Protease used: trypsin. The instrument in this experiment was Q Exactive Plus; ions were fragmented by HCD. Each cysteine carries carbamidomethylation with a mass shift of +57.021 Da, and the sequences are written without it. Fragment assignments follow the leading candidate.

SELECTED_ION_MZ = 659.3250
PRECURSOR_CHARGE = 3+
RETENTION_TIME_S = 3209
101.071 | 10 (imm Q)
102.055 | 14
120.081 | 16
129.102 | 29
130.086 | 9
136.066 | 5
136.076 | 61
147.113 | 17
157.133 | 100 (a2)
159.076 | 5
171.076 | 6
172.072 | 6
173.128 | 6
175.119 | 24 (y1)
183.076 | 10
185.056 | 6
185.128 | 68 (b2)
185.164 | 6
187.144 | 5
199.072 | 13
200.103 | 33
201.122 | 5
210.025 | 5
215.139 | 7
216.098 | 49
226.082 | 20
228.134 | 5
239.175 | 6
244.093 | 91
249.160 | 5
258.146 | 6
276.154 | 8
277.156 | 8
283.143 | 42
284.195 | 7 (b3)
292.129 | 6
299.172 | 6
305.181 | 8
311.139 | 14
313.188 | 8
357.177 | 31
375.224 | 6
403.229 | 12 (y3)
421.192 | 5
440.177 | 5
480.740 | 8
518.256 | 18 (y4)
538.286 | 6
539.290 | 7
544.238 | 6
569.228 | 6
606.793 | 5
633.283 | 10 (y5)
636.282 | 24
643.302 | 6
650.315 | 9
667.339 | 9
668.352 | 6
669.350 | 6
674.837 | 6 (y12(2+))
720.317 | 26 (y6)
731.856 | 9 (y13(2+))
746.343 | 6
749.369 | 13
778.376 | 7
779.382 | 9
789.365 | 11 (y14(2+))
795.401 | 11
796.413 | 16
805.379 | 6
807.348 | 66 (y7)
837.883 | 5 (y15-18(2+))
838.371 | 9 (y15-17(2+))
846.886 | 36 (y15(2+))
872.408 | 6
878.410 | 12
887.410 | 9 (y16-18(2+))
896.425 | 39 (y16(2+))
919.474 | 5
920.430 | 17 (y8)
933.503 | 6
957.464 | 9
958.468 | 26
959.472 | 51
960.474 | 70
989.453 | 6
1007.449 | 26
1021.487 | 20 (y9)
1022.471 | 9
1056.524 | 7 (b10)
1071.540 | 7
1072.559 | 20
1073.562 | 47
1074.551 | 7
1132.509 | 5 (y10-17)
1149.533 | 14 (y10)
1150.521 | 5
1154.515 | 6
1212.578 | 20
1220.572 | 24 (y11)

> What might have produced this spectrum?
#1 ALVDDNKAQTLSSDDIDR: very strong